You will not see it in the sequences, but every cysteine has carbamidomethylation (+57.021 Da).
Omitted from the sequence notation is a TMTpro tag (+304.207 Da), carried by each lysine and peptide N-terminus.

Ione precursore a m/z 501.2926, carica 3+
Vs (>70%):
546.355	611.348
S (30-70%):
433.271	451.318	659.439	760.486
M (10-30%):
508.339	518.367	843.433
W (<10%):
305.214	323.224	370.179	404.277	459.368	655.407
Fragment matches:
305.21	tag ion
433.27	b1
451.32	y1
546.36	b2
611.35	y2
659.44	b3
760.49	b4
843.43	y4
ID: QILTMCK - strong, 90%
Modified residues: only the fixed ones; Mass error: -6.2 ppm; Matched intensity: 88%; Bond coverage: 6 of 6; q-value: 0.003; Protein match: Ankycorbin (RAI14, Q9P0K7); Order not fixed by the main ion series: none

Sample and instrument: The sample was prepared from Homo sapiens. Urea lysis, reduction/alkylation, Lys-C digestion, TMTpro 16-plex labelling, pooling, high-pH reversed-phase fractionation into 24 concatenated fractions; nanoLC C18 120-min gradient, Q Exactive HF-X, top-20 DDA.